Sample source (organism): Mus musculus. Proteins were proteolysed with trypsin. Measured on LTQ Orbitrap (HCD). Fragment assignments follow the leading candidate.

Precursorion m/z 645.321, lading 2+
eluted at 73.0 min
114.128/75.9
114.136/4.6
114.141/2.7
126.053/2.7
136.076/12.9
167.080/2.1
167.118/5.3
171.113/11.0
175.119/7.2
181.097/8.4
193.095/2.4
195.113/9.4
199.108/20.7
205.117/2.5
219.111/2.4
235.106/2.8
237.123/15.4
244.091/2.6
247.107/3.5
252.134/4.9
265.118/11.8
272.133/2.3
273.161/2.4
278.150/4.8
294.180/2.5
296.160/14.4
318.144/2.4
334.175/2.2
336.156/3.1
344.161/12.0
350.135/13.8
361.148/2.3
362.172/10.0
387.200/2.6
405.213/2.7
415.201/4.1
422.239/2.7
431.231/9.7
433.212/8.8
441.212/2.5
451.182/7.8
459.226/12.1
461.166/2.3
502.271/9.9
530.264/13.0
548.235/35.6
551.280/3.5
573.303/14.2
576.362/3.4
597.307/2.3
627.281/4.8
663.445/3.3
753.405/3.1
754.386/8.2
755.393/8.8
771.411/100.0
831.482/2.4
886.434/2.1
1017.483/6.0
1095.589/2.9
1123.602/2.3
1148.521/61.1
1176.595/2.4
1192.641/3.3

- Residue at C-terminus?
  It is arginine (R).

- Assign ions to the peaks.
  175.12 is y1 | 771.41 is y7 | 886.43 is y8 | 1017.48 is y9 | 1148.52 is y10 | 273.16 is b2 | 272.13 is y2-NH3 | 753.41 is y7-H2O | 754.39 is y7-NH3 | 114.13 is a1

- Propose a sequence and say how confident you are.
  1. [+28.0313]-LMMDPLSGQNR: 90%

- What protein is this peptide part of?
  Heterogeneous nuclear ribonucleoprotein Q (Hnrnpr, Q8VHM5), residues 196 to 206.

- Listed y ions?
  y1, y7, y8, y9 and y10.

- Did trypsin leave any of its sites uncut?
  No.

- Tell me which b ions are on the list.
  b2.